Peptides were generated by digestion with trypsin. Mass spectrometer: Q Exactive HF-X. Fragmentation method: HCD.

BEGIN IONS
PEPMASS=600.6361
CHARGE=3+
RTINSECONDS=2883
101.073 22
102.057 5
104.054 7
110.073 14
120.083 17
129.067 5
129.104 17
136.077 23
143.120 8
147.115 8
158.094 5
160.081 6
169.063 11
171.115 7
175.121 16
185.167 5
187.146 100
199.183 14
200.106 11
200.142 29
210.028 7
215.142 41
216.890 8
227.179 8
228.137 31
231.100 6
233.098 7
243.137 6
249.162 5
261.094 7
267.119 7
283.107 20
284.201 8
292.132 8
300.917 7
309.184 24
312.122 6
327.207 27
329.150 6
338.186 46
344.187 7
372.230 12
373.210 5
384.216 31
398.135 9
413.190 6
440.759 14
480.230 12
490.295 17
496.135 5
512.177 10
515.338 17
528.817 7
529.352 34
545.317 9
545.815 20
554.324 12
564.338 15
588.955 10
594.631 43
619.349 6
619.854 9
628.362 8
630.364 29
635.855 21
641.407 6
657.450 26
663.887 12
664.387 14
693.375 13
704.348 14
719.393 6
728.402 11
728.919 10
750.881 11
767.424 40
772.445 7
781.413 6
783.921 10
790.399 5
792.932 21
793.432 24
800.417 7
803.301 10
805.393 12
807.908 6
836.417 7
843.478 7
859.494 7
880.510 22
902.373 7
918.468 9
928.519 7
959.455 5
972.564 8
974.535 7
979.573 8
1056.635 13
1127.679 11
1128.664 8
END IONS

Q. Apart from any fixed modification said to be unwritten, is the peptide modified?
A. None to report.

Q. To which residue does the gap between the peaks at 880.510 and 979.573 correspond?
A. The gap comes to 99.063. The residue that fits is valine (V), residue mass 99.068.

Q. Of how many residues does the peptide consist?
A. Residue count: 15.

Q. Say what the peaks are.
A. 101.073 = a1, 110.073 = H immonium, 136.077 = Y immonium, 158.094 = a2, 169.063 = b2-NH3, 175.121 = y1, 283.107 = b3-NH3, 384.216 = y6^2, 398.135 = b4-NH3, 440.759 = y7^2, 490.295 = y8^2, 512.177 = b5-H2O, 515.338 = y4, 545.317 = y9-H2O^2, 545.815 = y9-NH3^2, 554.324 = y9^2, 594.631 = prec-H2O^3, 630.364 = y5, 635.855 = y10^2, 693.375 = y11^2, 750.881 = y12^2, 767.424 = y6, 803.301 = b7-H2O, 807.908 = y13^2, 836.417 = y14^2, 880.510 = y7, 902.373 = b8-H2O, 979.573 = y8

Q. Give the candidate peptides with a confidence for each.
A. {"QGNDDYQVLHDINLR": 0.99}

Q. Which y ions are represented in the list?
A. y1, y4, y5, y6, y7, y8, y9, y10, y11, y12, y13 and y14.

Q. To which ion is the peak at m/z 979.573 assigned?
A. m/z 979.573 is assigned as y8, that is, the last 8 residues (VLHDINLR), charge 1+.